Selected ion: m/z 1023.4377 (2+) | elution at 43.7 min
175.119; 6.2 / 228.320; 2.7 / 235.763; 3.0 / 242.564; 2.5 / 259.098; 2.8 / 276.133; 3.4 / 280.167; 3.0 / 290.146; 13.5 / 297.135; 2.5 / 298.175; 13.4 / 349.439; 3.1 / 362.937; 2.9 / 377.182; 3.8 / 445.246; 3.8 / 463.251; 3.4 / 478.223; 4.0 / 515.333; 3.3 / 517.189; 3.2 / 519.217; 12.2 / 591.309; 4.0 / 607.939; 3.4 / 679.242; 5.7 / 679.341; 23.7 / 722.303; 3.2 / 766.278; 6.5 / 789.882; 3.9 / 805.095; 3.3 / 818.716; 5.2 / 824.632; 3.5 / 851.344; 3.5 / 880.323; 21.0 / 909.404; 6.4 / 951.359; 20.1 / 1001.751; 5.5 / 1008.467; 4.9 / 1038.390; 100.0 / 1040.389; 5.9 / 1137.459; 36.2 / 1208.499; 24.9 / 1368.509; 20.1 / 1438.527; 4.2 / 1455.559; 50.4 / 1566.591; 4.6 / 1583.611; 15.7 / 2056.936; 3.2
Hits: {"ITTFQSC[+57.0215]AVSANSC[+57.0215]GGDDR": "99%"}
Modified residues: carbamidomethylation on C7 and carbamidomethylation on C14
Elemental formula: C80H128N26O33S2
Calculated mass: 2044.8579 Da
Precursor mass error: +1.5 ppm
Protein: Homeobox protein Hox-A1 (HOXA1, P49639)
Species: Homo sapiens
Measured neutral mass: 2044.861 Da
Residues whose order the peaks leave open: I1-F4, G15-D17
Assignments: {"y1 +R": 175.119, "y2 +D": 290.146, "y5 +GGD": 519.217, "y6 +C[+57.0215]": 679.242, "y7 +S": 766.278, "y8 +N": 880.323, "y9 +A": 951.359, "y10 +S": 1038.390, "y11 +V": 1137.459, "y12 +A": 1208.499, "y13 +C[+57.0215]": 1368.509, "y14 +S": 1455.559, "y15 +Q": 1583.611, "b4": 463.251, "b5 +Q": 591.309, "b8 +SC[+57.0215]A": 909.404, "b9 +V": 1008.467, "y14-17": 1438.527, "y15-17": 1566.591, "b3-18": 298.175, "b4-18": 445.246, "int(FQ)": 276.133, "int(TFQ)": 377.182}

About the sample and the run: Sampled organism(s): Homo sapiens. The sample: strain: U2OS; extract: His10-SUMO-2 conjugate purification (denaturing). Enzyme used for proteolysis: trypsin. Which fragmentation method? HCD.